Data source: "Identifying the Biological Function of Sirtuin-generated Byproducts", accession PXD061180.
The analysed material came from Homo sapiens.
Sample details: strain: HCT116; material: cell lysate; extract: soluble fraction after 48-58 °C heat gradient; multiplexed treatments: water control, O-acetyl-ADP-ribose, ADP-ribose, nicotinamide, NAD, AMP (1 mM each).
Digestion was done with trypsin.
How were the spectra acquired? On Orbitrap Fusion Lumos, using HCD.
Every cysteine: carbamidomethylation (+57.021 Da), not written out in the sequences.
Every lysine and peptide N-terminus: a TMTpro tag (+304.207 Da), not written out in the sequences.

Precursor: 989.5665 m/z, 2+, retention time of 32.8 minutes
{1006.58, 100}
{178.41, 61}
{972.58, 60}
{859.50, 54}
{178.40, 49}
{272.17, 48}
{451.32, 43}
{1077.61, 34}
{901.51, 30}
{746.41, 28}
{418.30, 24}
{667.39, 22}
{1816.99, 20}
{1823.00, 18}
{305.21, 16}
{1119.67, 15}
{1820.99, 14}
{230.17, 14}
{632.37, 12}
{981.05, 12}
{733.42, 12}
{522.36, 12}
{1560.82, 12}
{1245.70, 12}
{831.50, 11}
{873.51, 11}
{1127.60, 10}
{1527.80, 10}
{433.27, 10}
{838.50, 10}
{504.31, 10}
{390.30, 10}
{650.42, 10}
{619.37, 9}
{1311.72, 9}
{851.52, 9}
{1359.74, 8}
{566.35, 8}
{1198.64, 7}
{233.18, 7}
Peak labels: cleaved tag 305.21, a1 390.30, b1 418.30, y1 451.32, y2 566.35, b3 619.37, y3 667.39, b5 733.42, y5 851.52, a7 873.51, b7 901.51, precursor-NH3 2+ 981.05, y7 1077.61, b9 1127.60, b10 1198.64, y9 1245.70, b11 1311.72, y11 1359.74, b13 1527.80, y13 1560.82
Candidate: ISNGGPAPEAITDK (90%)
Mods: only the fixed ones | Molecular formula: C74[13C]14H146N18[15N]4O28 | Precursor mass error: +7.9 ppm | Bond coverage: 9 of 13 | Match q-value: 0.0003 | Protein's organism: Homo sapiens | Order not shown by the fragments: S2-N3, P6-A7, P8-E9